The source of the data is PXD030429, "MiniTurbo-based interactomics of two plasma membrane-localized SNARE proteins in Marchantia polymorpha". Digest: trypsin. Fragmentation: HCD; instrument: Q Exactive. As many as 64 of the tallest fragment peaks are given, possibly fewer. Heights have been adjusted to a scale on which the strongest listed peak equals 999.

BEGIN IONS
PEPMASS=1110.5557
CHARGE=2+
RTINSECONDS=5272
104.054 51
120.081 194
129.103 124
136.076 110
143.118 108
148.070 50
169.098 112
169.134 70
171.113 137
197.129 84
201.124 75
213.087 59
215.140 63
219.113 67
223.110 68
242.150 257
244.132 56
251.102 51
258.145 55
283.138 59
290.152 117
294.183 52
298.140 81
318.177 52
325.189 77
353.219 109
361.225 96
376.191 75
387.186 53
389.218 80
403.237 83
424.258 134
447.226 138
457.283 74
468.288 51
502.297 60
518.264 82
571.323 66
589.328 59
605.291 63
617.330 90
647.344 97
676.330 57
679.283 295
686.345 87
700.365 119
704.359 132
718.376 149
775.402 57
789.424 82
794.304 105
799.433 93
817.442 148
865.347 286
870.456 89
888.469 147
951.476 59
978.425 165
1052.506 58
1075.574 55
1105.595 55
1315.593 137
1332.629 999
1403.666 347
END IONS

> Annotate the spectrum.
- 318.177: y3 +NGK
- 679.283: y7
- 794.304: y8 +D
- 865.347: y9 +A
- 978.425: y10 +I
- 1332.629: y14
- 1403.666: y15 +A
- 171.113: b2 +VA
- 242.150: b3 +A
- 389.218: b4 +F
- 502.297: b5 +L
- 617.330: b6 +D
- 704.359: b7 +S
- 817.442: b8 +L
- 888.469: b9 +A
- 129.103: y1-H2O
- 1315.593: y14-NH3
- 1052.506: y22-NH3++
- 686.345: b7-H2O
- 799.433: b8-H2O
- 870.456: b9-H2O
- 143.118: a2
- 361.225: a4
- 169.098: internal AP
- 201.124: internal SL
- 219.113: internal AF
- 258.145: internal GSI
- 290.152: internal AAF
- 387.186: internal DSLA
- 403.237: internal AAFL
- 447.226: internal AFLD
- 120.081: immonium F

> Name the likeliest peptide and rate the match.
VAAFLDSLAPGSIIADSGC(+57.02)GNGK (prob. 99%)